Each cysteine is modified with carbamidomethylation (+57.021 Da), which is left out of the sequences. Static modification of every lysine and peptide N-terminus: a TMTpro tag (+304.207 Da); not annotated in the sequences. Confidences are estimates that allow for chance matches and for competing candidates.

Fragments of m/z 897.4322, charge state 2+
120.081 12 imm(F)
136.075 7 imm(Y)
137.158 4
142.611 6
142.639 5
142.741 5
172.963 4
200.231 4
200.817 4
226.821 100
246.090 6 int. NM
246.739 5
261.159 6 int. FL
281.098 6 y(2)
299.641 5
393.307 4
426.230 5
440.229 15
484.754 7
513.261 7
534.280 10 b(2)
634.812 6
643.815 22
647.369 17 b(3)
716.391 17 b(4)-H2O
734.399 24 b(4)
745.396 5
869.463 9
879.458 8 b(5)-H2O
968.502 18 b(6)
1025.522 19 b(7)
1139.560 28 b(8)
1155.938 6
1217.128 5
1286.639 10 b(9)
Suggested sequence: NDLSYAGNFLNMM (firm, 99%)
Chemical formula: C72[13C]7H121N17[15N]2O24S2
Monoisotopic mass: 1792.8449 Da
Intensity explained: 45%
Bonds covered: 8 of 12
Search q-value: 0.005
Measured neutral mass: 1792.850 Da
Peptide ends: one end was not made by the enzyme

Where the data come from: Digestion enzyme: trypsin. Instrument | Orbitrap Fusion Lumos.